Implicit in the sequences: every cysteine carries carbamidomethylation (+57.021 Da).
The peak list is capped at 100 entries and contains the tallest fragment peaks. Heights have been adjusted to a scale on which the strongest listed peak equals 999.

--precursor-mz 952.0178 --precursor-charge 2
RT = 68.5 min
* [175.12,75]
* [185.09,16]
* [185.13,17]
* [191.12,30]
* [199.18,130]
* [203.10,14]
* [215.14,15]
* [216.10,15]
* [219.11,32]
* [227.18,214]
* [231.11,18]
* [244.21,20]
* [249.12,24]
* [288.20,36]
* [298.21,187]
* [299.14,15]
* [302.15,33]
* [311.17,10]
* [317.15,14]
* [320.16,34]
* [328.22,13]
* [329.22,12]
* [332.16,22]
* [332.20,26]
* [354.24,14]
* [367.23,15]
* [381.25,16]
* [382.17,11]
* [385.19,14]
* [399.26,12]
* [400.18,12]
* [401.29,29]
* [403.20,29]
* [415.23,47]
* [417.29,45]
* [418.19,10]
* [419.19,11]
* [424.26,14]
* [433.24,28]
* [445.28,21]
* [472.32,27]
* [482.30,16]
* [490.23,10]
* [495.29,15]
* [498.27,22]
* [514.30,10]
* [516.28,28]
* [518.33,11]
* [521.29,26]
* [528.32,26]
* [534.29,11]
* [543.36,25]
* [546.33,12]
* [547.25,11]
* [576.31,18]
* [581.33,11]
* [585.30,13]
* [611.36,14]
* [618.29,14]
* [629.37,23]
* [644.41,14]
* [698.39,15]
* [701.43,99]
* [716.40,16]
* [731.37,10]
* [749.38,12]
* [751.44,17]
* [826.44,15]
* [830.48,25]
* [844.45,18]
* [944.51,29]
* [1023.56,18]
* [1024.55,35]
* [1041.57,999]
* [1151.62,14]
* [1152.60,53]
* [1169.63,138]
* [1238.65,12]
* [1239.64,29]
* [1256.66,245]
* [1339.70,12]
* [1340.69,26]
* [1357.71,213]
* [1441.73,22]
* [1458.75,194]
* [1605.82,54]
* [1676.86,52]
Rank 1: ILAFTTSQPNEGTAALIR
Est. probability: 0.99
Calculated mass: 1902.0211 Da | Precursor mass error: -0.0 ppm | Protein: Protein transport protein Sec24, putative (EHI_048310, A0A8U0WPL7) | Position in protein: 408-425 | Taxon: Entamoeba histolytica | Observed mass: 1902.021 Da | Residues the ladder does not order: none
Peak assignments: y10 = 1041.57; y12 = 1256.66; b2 = 227.18; y13 = 1357.71; y14 = 1458.75; b3 = 298.21; y11 = 1169.63; a2 = 199.18; y7 = 701.43; y1 = 175.12; y15 = 1605.82; y11-NH3 = 1152.60; y16 = 1676.86; a4 = 417.29; y2 = 288.20; y10-NH3 = 1024.55; int AFT = 320.16; int AFT-H2O = 302.15; int AF = 219.11; int AF-CO = 191.12; y9 = 944.51; y3 = 401.29; y12-NH3 = 1239.64; int LAFT = 433.24; y4 = 472.32; int LAF = 332.20; b5-H2O = 528.32; y10^2 = 521.29; y13-NH3 = 1340.69; y5 = 543.36; y8 = 830.48; int FT = 249.12; b6-H2O = 629.37; y14-NH3 = 1441.73; b4 = 445.28; b8-H2O = 844.45; int FT-H2O = 231.11; y10-H2O = 1023.56; y11-H2O^2 = 576.31; int LA = 185.13; int TT-H2O = 185.09; b7-H2O = 716.40; int TSQ-H2O = 299.14; int SQ = 216.10; int TT = 203.10; int TSQ = 317.15; y6 = 644.41; y11-H2O = 1151.62; b5 = 546.33; y13-H2O = 1339.70; y12-H2O = 1238.65; a5 = 518.33; int TTSQ = 418.19

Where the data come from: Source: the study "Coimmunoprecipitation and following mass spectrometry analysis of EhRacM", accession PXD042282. In terms of species, the sample is from Entamoeba histolytica HM-1:IMSS. Conditions of this sample: strain: HM-1:IMSS; material: trophozoites; genotype: empty vector (pEhEx-HA mock); treatment: DSP crosslinking; medium: BIS medium; extract: anti-HA co-immunoprecipitation eluate. Protease used: trypsin. For these measurements the instrument was Orbitrap Fusion Lumos.